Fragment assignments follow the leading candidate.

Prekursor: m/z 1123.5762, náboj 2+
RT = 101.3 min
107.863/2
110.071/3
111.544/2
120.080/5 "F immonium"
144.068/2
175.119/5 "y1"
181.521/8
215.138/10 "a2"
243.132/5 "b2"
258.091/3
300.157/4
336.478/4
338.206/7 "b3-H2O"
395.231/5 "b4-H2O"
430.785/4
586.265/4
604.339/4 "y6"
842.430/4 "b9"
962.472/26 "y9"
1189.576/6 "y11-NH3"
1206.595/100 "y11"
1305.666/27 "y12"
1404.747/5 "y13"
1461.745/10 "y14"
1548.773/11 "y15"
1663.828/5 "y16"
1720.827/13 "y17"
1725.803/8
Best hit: ELLGLGDSGVVPFPTC(+57.02)GTLASR [0.99]
PTMs: carbamidomethylation on C16 | Elemental formula: C98H160N26O32S | Error: -1.5 ppm | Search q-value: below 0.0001 | Stretches of unproven order: E1-L2, L3-L5, P12-F13, P14-C16, G17-S21

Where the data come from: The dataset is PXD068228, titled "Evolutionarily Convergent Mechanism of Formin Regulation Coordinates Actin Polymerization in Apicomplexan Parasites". This sample is of Toxoplasma gondii ME49 origin. Conditions of this sample: strain: ME49; extract: in-gel tryptic digest. The peptides result from digestion with trypsin. Data acquired on Orbitrap Eclipse.